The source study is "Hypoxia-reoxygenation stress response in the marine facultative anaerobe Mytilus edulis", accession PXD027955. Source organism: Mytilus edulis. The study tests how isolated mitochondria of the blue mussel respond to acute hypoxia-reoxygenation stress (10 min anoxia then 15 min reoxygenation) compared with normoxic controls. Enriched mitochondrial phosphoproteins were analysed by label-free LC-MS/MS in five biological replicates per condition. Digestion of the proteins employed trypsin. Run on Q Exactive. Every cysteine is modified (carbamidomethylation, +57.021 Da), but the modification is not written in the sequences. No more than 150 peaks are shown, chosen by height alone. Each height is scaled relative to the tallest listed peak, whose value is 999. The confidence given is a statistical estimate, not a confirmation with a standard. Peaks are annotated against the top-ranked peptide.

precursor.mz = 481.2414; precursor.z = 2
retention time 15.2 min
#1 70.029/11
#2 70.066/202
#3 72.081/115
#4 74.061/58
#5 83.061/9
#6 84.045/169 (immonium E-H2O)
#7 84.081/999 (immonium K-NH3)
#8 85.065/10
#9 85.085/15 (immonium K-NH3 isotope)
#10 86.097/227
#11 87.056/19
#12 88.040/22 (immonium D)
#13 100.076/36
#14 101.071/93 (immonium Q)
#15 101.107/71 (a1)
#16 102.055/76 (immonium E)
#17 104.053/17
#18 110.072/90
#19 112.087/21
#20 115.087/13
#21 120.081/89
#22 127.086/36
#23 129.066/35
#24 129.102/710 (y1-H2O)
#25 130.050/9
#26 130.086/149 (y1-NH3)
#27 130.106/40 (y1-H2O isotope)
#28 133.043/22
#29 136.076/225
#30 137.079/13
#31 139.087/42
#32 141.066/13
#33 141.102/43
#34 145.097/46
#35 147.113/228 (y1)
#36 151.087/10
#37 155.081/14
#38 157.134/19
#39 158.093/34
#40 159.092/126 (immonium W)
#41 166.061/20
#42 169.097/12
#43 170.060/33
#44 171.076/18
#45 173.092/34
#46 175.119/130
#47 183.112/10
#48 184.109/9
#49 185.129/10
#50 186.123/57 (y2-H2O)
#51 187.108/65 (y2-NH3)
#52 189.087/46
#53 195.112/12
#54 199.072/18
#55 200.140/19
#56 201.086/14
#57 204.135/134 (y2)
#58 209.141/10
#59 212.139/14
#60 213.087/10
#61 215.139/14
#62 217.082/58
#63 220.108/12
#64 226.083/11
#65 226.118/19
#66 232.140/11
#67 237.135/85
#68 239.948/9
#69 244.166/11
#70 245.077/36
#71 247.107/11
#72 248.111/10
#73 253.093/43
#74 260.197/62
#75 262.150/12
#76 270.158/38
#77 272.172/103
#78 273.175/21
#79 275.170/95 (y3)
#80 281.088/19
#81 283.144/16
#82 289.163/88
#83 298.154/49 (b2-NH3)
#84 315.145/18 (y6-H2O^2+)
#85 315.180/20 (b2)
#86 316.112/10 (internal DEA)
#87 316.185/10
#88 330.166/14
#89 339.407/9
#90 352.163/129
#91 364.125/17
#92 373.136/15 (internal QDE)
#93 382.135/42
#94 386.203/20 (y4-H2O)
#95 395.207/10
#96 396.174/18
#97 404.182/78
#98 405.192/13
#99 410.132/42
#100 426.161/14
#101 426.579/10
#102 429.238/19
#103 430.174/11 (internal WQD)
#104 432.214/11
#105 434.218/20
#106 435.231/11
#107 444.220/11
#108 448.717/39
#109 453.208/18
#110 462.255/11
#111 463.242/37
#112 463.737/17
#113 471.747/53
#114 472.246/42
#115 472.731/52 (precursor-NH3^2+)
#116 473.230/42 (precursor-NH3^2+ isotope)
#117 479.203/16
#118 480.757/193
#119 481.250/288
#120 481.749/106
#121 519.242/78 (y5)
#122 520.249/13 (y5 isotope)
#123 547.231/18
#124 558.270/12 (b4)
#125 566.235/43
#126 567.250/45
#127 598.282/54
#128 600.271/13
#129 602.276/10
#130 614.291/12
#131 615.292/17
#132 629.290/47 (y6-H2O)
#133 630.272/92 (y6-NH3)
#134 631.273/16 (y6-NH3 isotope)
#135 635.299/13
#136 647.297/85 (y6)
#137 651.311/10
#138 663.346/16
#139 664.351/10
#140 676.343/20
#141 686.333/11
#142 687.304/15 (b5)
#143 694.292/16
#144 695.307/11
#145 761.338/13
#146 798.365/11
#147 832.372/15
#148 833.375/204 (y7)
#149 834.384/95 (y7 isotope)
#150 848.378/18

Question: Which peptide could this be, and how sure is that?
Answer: KWQDEAGK
Match confidence: 0.99
Other contenders: none in contention

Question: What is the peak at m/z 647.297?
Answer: m/z 647.297 corresponds to y6, i.e. the last 6 residues (QDEAGK), charge 1+.